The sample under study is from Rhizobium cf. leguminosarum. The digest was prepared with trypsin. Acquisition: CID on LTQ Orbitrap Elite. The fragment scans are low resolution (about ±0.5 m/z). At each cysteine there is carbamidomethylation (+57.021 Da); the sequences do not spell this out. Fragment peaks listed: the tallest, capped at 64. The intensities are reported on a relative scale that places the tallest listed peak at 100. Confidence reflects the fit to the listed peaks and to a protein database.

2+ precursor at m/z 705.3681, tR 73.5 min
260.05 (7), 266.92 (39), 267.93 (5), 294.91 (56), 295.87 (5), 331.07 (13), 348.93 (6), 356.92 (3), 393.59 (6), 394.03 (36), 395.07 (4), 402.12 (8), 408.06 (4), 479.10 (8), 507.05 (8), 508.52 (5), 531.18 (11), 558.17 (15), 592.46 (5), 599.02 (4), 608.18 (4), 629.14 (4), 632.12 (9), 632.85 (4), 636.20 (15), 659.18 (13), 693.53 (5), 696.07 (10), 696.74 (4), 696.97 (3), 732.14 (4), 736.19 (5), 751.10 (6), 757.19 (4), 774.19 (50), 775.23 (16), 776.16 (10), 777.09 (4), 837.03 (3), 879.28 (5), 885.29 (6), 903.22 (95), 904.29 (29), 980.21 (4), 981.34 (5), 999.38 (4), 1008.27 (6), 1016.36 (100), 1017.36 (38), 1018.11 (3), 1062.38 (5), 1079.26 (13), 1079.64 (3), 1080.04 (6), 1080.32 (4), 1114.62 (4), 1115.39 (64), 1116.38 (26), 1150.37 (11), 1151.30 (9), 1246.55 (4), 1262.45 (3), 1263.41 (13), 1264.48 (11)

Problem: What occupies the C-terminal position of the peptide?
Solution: Lysine, written K.

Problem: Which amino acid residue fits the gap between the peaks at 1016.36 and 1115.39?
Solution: The observed gap, 99.03, agrees with the residue mass of valine (V), 99.07.

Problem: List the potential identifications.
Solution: FFVLEDQEAALK - near certain

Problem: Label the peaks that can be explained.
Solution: 1016.36 y9, 903.22 y8, 1115.39 y10, 294.91 b2, 774.19 y7, 266.92 a2, 1017.36 y9 iso1, 394.03 b3, 904.29 y8 iso1, 1116.38 y10 iso1, 775.23 y7 iso1, 558.17 y10++, 636.20 b5, 1079.26 b9, 1263.41 b11, 659.18 y6, 331.07 y3, 1150.37 b10, 1264.48 b11 iso1, 531.18 y5, 696.07 precursor-H2O++, 632.12 y11++, 1151.30 b10 iso1, 479.10 a4, 402.12 y4, 507.05 b4, 260.05 y2, 751.10 b6, 1008.27 b8, 885.29 y8-H2O, 1062.38 b9-NH3, 879.28 b7, 1246.55 b11-NH3, 999.38 y9-NH3, 395.07 b3 iso1, 757.19 y7-NH3, 608.18 a5, 1262.45 y11

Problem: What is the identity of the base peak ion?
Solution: The m/z 1016.36 peak is y9, meaning the last 9 residues (LEDQEAALK), charge 1+.

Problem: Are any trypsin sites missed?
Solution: The peptide contains none.